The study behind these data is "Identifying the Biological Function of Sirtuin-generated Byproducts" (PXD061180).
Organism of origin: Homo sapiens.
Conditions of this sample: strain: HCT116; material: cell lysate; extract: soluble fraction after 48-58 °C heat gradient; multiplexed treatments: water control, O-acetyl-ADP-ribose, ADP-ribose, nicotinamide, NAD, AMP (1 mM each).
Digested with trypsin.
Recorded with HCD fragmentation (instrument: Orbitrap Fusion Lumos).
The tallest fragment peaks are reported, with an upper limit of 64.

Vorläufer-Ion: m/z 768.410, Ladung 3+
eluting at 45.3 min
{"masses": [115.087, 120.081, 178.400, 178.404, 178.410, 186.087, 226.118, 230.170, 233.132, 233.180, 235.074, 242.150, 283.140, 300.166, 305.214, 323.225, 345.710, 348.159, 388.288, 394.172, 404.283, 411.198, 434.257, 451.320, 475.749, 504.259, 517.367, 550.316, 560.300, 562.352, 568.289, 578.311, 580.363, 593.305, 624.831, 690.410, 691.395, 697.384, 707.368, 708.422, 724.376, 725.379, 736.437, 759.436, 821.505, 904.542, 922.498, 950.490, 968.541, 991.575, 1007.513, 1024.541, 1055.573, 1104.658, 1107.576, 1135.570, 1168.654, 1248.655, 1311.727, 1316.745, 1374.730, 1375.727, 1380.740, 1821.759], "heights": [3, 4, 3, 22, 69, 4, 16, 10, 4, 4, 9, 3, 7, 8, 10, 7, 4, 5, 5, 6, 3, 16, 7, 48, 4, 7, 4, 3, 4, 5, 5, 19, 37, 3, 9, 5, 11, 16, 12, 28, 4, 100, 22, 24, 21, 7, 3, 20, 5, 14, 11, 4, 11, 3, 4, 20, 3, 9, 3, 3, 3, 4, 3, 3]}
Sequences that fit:
1) [TMTpro]-EGSFPQGQLSM[Oxidation]LQEK[TMTpro] - 99%
Modifications: a TMTpro tag on the N-terminus, oxidation on M11 and a TMTpro tag on K15 | Molecular formula: C88[13C]14H165N21[15N]4O32S | Intensity explained: 67% | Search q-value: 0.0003 | Organism: Homo sapiens | Measured neutral mass: 2302.208 Da | Stretches of unproven order: G2-S3, P5-Q6
Assigned peaks: 451.320 y(1)+ +K[TMTpro]; 580.363 y(2)+ +E; 708.422 y(3)+ +Q; 821.505 y(4)+ +L; 968.541 y(5)+ +M[Oxidation]; 1055.573 y(6)+ +S; 1168.654 y(7)+ +L; 434.257 b(1)+ +[TMTpro]-E; 578.311 b(3)+ +GS; 725.379 b(4)+ +F; 950.490 b(6)+ +PQ; 1007.513 b(7)+ +G; 1135.570 b(8)+ +Q; 1248.655 b(9)+ +L; 562.352 y(2)-H2O+; 690.410 y(3)-H2O+; 691.395 y(3)-NH3+; 345.710 y(3)-H2O++; 904.542 y(5)-CH4SO+; 991.575 y(6)-CH4SO+; 1104.658 y(7)-CH4SO+; 560.300 b(3)-H2O+; 707.368 b(4)-H2O+; 550.316 a(3)+; 697.384 a(4)+; 922.498 a(6)+; 1107.576 a(8)+; 186.087 internal QG; 226.118 internal PQ; 235.074 internal SM[Oxidation]; 242.150 internal QL; 283.140 internal PQG; 348.159 internal LSM[Oxidation]; 411.198 internal PQGQ; 120.081 F immonium; 305.214 intact tag